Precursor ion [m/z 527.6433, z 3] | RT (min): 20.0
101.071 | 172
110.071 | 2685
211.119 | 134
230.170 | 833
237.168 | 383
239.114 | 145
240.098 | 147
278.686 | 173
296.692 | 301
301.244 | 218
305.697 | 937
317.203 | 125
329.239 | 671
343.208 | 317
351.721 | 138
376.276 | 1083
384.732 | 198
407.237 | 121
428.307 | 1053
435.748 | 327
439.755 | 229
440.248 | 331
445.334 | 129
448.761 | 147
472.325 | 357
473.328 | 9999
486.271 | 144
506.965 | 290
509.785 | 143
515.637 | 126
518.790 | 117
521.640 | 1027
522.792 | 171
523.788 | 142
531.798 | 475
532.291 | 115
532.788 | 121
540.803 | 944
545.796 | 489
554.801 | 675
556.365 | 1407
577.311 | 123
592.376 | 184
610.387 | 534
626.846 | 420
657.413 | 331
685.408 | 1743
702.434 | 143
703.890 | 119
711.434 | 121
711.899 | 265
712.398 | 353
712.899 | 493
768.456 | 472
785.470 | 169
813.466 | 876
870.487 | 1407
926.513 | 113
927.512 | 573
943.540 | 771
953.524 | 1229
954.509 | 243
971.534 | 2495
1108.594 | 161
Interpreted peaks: y(1) at 376.276, y(2) at 473.328, y(2)²⁺ at 237.168, y(3) at 610.387, y(3)²⁺ at 305.697, y(4) at 711.434, y(5) at 768.456, y(5)²⁺ at 384.732, y(6)²⁺ at 448.761, y(8)²⁺ at 577.311, y(9)²⁺ at 626.846, b(1) at 329.239, b(2) at 428.307, b(3) at 556.365, b(4) at 685.408, b(5) at 813.466, b(6) at 870.487, b(7) at 971.534, b(8) at 1108.594, b(8)²⁺ at 554.801, y(3)-H2O at 592.376, y(6)-H2O²⁺ at 439.755, y(6)-NH3²⁺ at 440.248, b(7)-H2O at 953.524, b(7)-NH3 at 954.509, b(8)-H2O²⁺ at 545.796, a(1) at 301.244, a(4) at 657.413, a(5) at 785.470, a(7) at 943.540, p-H2O³⁺ at 521.640, internal-TH-CO at 211.119, internal-TH at 239.114, immonium Q at 101.071, immonium H at 110.071, intact tag at 230.170
Call: (+229.16)-VVQEQGTHPK(+229.16) (99%)
Molecular formula: C64[13C]8H119N17[15N]2O20
Monoisotopic mass: 1579.9088 Da
Precursor error: -0.5 ppm
Bond coverage: 9 of 9
Observed mass: 1579.908 Da
Order taken from the database: none

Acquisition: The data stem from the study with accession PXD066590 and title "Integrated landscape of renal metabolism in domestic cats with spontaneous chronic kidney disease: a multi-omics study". Derived from Felis catus. Recorded for this sample: material: kidney medulla. Digestion was done with trypsin. These spectra were measured on Orbitrap Fusion Lumos.